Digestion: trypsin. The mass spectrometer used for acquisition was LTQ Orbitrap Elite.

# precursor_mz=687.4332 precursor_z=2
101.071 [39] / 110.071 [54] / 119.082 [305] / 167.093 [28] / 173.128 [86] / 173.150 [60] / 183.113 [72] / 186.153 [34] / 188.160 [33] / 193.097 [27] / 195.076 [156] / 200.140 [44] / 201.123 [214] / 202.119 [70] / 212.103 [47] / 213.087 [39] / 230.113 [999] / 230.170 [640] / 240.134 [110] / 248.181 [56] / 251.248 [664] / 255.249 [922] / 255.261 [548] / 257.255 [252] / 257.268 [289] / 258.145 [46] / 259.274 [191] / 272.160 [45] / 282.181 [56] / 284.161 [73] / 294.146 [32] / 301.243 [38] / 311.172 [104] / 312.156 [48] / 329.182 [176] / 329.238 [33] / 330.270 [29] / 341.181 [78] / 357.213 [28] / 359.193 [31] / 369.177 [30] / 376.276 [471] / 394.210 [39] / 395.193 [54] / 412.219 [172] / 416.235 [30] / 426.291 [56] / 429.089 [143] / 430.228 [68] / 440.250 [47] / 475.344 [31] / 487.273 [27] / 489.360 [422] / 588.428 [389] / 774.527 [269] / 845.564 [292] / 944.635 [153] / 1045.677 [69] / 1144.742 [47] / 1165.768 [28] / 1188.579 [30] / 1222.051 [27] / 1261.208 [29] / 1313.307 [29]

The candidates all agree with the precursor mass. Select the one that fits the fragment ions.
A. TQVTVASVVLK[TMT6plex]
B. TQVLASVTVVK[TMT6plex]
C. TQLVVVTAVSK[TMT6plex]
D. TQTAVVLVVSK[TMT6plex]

Selected: A, TQVTVASVVLK[TMT6plex]. Matched b and y ions by option: 11 for A, 7 for B, 3 for C and 4 for D.

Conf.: near certain
Peak annotations: 101.071: immonium Q, 202.119: a(2), 212.103: b(2)-H2O, 213.087: b(2)-NH3, 230.113: b(2), 230.170: cleaved tag, 240.134: internal-VAS-H2O, 258.145: internal-VAS, 272.160: internal-TVA, 311.172: b(3)-H2O, 312.156: b(3)-NH3, 329.182: b(3), 357.213: internal-VASV, 359.193: internal-TVAS, 376.276: y(1), 412.219: b(4)-H2O, 430.228: b(4), 489.360: y(2), 588.428: y(3), 774.527: y(5), 845.564: y(6), 944.635: y(7), 1045.677: y(8), 1144.742: y(9)